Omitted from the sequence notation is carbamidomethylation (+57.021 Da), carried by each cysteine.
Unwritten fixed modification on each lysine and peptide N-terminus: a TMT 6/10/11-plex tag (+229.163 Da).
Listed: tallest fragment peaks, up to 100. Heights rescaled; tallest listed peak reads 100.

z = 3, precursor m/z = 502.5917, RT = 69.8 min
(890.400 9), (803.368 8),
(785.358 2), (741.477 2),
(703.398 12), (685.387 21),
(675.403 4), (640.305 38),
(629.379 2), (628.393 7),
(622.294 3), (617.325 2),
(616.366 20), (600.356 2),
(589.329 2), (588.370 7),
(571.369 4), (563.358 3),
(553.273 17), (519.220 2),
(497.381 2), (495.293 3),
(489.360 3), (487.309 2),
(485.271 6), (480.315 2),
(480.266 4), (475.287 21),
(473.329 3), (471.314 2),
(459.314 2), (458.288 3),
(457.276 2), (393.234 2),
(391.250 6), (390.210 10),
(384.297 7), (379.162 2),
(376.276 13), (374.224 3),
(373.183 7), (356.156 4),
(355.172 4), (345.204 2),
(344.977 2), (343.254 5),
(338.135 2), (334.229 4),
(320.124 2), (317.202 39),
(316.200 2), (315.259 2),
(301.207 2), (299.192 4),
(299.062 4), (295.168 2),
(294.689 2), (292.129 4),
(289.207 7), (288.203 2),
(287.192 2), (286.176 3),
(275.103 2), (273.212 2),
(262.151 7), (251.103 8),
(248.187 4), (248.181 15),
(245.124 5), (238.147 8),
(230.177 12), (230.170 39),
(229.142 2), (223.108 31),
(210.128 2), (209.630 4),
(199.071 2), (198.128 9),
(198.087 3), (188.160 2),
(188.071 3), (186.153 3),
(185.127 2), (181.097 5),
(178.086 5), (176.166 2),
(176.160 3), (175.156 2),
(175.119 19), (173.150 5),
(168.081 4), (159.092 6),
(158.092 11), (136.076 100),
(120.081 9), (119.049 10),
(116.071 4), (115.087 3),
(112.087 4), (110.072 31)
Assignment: SWLSYSYQSR (confidence 99%)
Molecular formula: C66[13C]4H101N16[15N]O20 | Precursor error: +1.3 ppm | Intensity explained: 62% | Bonds covered: 8 of 9 | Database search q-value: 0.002 | Protein match: Splicing factor 3B subunit 3 (SF3B3, Q15393) | Protein positions: 719-728 | Organism: Homo sapiens | Precursor neutral mass: 1504.753 Da | Residues the ladder does not order: W2-L3
Peaks accounted for: 136.076: immonium Y; 317.202: b1+; 230.170: intact tag; 640.305: y5+; 223.108: internal-SY-CO; 475.287: a2+; 685.387: b4-H2O+; 616.366: b3+; 175.119: y1+; 553.273: y4+; 703.398: b4+; 158.092: y1-NH3+; 390.210: y3+; 890.400: y7+; 803.368: y6+; 251.103: internal-SY; 262.151: y2+; 588.370: a3+; 289.207: a1+; 373.183: y3-NH3+; 485.271: b2-H2O+; 159.092: immonium W; 245.124: y2-NH3+; 292.129: internal-YQ; 675.403: a4+; 112.087: immonium R-NH3; 622.294: y5-H2O+; 379.162: internal-SYQ; 338.135: internal-SYS; 785.358: y6-H2O+; 320.124: internal-SYS-H2O

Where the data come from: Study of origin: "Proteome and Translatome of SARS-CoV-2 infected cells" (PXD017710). Sample origin: Homo sapiens. Proteins were proteolysed with trypsin. Run on Q Exactive HF, fragmented with HCD.